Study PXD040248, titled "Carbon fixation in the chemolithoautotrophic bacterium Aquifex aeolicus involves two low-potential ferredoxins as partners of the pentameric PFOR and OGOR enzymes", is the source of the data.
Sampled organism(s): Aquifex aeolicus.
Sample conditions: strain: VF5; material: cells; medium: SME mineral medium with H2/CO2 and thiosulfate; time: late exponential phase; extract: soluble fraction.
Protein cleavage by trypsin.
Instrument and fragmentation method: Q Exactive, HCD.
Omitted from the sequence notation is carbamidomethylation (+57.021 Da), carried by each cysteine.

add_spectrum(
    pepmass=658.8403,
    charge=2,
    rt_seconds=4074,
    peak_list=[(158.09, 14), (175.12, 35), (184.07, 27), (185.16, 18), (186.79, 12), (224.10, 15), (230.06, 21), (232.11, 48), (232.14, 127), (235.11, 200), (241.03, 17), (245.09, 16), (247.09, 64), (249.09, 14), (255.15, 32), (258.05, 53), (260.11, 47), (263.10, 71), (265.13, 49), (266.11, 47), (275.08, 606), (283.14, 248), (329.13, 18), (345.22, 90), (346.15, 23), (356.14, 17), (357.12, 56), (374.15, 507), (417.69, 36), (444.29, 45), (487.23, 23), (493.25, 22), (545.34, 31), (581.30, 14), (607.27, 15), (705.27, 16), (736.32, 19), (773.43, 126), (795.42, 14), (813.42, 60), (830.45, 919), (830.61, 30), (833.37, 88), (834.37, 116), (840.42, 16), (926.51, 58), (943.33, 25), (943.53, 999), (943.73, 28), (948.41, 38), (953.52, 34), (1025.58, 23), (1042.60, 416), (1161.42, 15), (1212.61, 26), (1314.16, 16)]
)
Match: NCVIGNNTVIGR
Assignment confidence: 0.99
Formula: C53H93N19O18S | Calculated monoisotopic mass: 1315.6667 Da | Precursor mass error: -0.5 ppm | Share of listed intensity explained: 76% | Bond coverage: 9 of 11 | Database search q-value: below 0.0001 | Neutral mass: 1315.666 Da
Peak assignments: 175.12 [y1]; 232.14 [y2]; 345.22 [y3]; 444.29 [y4]; 545.34 [y5]; 773.43 [y7]; 830.45 [y8]; 943.53 [y9]; 1042.60 [y10]; 275.08 [b2]; 374.15 [b3]; 487.23 [b4]; 158.09 [y1-NH3]; 813.42 [y8-NH3]; 926.51 [y9-NH3]; 1025.58 [y10-NH3]; 258.05 [b2-NH3]; 356.14 [b3-H2O]; 357.12 [b3-NH3]; 247.09 [a2]; 346.15 [a3]; 232.11 [internal CV-CO]; 260.11 [internal CV]